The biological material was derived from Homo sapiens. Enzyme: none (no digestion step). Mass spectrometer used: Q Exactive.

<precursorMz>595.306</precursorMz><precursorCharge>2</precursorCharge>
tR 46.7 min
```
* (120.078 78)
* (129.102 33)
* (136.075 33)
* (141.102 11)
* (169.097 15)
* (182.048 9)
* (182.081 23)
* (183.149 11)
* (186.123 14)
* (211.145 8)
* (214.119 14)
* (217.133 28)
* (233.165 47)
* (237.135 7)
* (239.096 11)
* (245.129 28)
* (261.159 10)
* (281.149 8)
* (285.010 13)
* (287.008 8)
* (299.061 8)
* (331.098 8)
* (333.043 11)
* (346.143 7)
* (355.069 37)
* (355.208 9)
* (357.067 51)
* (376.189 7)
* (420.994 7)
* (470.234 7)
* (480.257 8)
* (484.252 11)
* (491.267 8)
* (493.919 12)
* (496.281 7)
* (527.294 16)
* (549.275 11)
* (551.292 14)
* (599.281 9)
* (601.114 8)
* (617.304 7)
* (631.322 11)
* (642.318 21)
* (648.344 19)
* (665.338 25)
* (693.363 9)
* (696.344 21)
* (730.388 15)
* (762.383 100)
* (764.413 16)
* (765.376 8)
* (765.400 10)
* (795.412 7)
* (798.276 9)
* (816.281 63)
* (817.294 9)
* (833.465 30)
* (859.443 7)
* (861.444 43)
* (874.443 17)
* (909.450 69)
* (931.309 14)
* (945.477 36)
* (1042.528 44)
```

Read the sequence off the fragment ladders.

In neutral form, the 2+ precursor at m/z 595.306 has a mass of 1188.597 Da.

y series (read from the C-terminus; start 19.018, water plus a proton):
y1 182.081: +163.063 = Y
y2 281.149: +99.068 = V
y 631.322: +350.173 = a stretch of undetermined residues
y 730.388: +99.066 = V
y 874.443: +144.055 = a gap, perhaps G + S
y 945.477: +71.034 = A
y 1042.528: +97.051 = P
The whole peptide (MH+) lies 147.08 above the last y ion, matching F

b series, read from the N-terminus, beginning at a proton (1.007):
b2 245.129: +244.122 = a gap, perhaps F + P, or L/I + M
b 696.344: +451.215 = a stretch of undetermined residues
b 795.412: +99.068 = V
b 909.450: +114.038 = N
Remainder from the last b ion to MH+ minus water: 262.14 = a gap, perhaps V + Y

Given the precursor mass, the b ion at 696.344 and the y ion at 631.322 break bonds that are 137.05 apart: H

Combined: FPA[gap 144.055]VHVNVY. These steps give only the mass of each gap.

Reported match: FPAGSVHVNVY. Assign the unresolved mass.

- GS: calculated 144.053, observed 144.055
The whole peptide comes to 1188.593 Da, against 1188.597 measured.

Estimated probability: 99%
Fragment annotation: 120.078 Imm-F, 136.075 Imm-Y, 182.081 y1, 217.133 a2, 245.129 b2, 281.149 y2, 549.275 int(PAGSVH), 631.322 y5, 696.344 b7, 730.388 y6, 795.412 b8, 874.443 y8, 909.450 b9, 945.477 y9, 1042.528 y10